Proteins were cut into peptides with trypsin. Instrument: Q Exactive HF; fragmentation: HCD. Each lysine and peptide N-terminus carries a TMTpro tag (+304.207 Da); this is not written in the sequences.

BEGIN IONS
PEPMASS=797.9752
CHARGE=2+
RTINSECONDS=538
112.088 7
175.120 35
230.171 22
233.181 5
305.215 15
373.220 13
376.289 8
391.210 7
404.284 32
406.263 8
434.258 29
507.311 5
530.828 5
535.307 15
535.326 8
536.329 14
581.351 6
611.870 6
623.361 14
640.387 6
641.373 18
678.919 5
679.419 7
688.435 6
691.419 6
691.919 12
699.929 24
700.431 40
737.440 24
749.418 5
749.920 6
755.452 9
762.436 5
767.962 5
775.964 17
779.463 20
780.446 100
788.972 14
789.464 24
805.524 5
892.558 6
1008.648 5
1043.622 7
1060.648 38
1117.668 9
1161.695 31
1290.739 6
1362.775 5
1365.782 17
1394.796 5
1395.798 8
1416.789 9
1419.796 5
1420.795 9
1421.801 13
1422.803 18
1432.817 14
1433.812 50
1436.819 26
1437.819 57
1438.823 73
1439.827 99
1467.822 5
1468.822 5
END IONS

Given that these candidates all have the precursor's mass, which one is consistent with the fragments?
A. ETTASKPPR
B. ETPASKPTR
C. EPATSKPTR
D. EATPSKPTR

B, namely ETPASKPTR. Matching the b and y ions to the spectrum gives 7 for A, 11 for B, 8 for C and 8 for D.

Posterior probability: 99%
Peaks accounted for: 175.12 = y1, 373.22 = y3, 805.52 = y4, 892.56 = y5, 1060.65 = y7, 530.83 = y7^2+, 1161.70 = y8, 581.35 = y8^2+, 434.26 = b1, 535.31 = b2, 611.87 = b6^2+, 1043.62 = y7-17, 406.26 = a1, 507.31 = a2, 788.97 = precursor-18^2+, 789.46 = precursor-17^2+, 688.44 = int PASK, 112.09 = Imm-R-17, 305.22 = cleaved tag